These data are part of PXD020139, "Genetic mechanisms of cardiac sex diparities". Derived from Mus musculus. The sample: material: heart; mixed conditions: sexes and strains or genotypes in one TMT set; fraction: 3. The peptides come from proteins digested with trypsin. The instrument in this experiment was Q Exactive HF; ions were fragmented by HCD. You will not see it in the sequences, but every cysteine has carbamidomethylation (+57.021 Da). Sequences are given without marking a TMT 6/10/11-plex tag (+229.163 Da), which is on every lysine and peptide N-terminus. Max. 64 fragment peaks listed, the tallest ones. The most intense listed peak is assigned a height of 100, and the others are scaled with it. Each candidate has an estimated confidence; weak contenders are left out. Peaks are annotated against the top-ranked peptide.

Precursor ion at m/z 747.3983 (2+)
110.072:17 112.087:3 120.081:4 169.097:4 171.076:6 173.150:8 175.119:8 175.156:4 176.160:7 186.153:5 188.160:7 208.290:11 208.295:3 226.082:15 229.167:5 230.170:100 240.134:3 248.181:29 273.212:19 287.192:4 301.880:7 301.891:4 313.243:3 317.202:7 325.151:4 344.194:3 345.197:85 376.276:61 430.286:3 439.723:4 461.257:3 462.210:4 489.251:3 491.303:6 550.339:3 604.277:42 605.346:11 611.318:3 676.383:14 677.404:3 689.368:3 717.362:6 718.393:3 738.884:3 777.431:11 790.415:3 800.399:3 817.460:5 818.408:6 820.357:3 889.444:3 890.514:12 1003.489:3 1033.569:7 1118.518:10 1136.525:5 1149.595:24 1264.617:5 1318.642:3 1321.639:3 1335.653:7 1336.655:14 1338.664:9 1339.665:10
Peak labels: y1 = 376.276, y2 = 491.303, y3 = 605.346, y4 = 676.383, y5 = 777.431, y6 = 890.514, y9 = 1149.595, b1 = 345.197, b3 = 489.251, b4 = 604.277, b5 = 717.362, b6 = 818.408, b7 = 889.444, b8 = 1003.489, b9 = 1118.518, b6-H2O = 800.399, a1 = 317.202, a3 = 461.257, a5 = 689.368, a6 = 790.415, parent-NH3(2+) = 738.884, cleaved tag = 230.170
Candidates:
  DGSDITANDK (prob. 99%)
Modified residues: only the fixed ones
Formula: C56[13C]8H106N14[15N]2O24
Calculated mass: 1492.7775 Da
Error: +3.0 ppm
Share of listed intensity explained: 61%
Backbone bonds with an ion: 8 of 9
From protein: Myosin-binding protein C, cardiac-type (Mybpc3, O70468)
Position in protein: 45-54
Species: Mus musculus